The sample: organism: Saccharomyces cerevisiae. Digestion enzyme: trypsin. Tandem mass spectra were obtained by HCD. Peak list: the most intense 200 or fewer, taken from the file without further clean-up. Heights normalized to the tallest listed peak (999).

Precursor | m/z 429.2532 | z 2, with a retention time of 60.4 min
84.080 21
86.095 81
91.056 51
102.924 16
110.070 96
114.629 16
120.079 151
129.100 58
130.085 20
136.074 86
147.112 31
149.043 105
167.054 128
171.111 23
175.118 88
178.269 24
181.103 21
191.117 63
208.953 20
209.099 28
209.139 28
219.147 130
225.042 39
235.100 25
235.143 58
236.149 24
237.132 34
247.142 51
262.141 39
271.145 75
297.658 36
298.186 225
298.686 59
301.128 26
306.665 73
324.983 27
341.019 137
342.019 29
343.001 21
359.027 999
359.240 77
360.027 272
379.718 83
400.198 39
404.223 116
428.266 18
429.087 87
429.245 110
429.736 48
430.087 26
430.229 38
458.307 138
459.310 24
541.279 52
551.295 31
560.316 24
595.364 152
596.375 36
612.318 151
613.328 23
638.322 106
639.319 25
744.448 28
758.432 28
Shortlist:
1) VYHVALR 95%
Formula: C40H64N12O9 | Calculated mass: 856.4919 Da | Error: -0.1 ppm | Observed mass: 856.492 Da | Order not shown by the fragments: A5-L6
Peak assignments:
86.095 → L/I immonium
110.070 → H immonium
136.074 → Y immonium
175.118 → y1
235.143 → a2
236.149 → a2 iso1
298.186 → y5++
298.686 → y5++ iso1
359.240 → y3
379.718 → y6++
400.198 → b3
458.307 → y4
459.310 → y4 iso1
595.364 → y5
758.432 → y6